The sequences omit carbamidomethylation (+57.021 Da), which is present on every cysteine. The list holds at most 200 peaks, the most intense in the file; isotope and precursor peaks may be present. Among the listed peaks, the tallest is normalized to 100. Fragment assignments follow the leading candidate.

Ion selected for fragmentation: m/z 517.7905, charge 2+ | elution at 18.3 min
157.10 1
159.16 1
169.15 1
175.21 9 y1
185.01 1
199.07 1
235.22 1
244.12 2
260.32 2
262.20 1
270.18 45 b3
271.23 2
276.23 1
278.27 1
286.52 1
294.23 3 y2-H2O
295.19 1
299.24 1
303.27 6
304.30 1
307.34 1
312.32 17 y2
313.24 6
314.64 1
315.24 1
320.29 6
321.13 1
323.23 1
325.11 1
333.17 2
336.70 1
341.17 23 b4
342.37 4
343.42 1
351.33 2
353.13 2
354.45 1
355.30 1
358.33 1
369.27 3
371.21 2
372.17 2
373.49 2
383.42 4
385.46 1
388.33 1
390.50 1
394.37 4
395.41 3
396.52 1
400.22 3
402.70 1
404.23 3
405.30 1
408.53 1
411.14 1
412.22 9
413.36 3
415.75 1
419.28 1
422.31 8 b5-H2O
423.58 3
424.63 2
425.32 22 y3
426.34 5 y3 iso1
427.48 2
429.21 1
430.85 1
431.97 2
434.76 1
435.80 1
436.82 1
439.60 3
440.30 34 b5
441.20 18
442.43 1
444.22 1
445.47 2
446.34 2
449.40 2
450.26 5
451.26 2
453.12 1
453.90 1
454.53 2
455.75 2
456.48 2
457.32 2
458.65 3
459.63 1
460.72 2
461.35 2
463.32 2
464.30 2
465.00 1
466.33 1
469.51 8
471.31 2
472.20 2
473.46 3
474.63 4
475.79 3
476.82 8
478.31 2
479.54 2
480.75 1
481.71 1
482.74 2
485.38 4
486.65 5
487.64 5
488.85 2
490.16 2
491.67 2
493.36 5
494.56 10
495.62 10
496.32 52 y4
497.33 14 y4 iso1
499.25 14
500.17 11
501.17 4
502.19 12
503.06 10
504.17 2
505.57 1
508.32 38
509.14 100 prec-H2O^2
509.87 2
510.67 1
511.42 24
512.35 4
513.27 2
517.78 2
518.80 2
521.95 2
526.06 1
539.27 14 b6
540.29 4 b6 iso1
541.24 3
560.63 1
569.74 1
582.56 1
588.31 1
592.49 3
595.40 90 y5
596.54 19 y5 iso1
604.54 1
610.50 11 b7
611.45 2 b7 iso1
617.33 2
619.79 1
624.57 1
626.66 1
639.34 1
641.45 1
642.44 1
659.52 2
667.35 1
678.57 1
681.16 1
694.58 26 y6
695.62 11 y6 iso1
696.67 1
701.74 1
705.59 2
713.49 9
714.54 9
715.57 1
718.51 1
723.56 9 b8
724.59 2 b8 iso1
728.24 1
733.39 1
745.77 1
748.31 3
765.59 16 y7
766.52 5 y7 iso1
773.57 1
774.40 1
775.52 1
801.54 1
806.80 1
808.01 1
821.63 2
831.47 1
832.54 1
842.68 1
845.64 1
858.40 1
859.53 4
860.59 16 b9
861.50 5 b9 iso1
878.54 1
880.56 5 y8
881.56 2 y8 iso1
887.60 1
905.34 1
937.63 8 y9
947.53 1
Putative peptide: PGDAVVALHR
Probability correct: 99%
Molecular formula: C45H75N15O13 | Mass error: -0.4 ppm | Share of listed intensity explained: 55% | Bond coverage: 9 of 9 | Observed mass: 1033.566 Da | Order taken from the database: none

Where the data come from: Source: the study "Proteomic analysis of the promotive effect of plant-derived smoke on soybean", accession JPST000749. The study uses proteomics to examine how plant-derived smoke promotes the growth of soybean. The sample: organism: Glycine max (soybean). The digestion used trypsin. The instrument in this experiment was LTQ Orbitrap. Low-resolution MS/MS; allow 0.5 m/z on fragment masses.